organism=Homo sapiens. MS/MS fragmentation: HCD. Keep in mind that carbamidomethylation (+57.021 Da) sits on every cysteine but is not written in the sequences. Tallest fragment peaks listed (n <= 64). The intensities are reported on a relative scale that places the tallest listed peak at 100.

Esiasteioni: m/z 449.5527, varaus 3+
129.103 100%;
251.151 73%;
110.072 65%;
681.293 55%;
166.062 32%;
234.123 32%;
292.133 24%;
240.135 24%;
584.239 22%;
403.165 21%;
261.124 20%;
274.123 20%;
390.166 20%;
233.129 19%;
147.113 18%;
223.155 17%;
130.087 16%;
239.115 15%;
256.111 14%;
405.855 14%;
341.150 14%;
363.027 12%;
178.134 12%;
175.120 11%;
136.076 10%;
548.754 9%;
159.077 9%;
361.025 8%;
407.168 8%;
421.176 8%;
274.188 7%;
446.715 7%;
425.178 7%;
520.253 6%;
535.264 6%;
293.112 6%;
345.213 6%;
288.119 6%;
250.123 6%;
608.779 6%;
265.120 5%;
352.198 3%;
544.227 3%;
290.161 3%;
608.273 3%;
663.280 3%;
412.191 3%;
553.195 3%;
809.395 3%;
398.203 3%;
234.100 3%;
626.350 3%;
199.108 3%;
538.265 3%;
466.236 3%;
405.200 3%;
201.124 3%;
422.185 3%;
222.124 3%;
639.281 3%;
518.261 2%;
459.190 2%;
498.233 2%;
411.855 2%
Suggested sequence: IHTGEKPYNCK
Confidence: good
Alternative assignments: none
PTMs: only the fixed ones | Chemical formula: C58H91N17O18S | Theoretical neutral mass: 1345.6449 Da | Matched intensity: 52% | Bond coverage: 6 of 10 | Observed mass: 1345.636 Da | Order not fixed by the main ion series: I1-H2, G4-E5, Y8-C10
Fragment ions: 129.103: y1-H2O, 251.151: b2, 110.072: H immonium, 681.293: y5, 584.239: y4, 147.113: y1, 223.155: a2, 130.087: y1-NH3, 341.150: y5 2+, 136.076: Y immonium, 548.754: y9 2+, 425.178: internal-HTGE, 520.253: b5-H2O, 288.119: internal-TGE, 608.779: y10-NH3 2+, 352.198: b3, 608.273: y10-H2O 2+, 809.395: y6, 538.265: b5, 405.200: y6 2+, 518.261: internal-EKPY, 498.233: y8 2+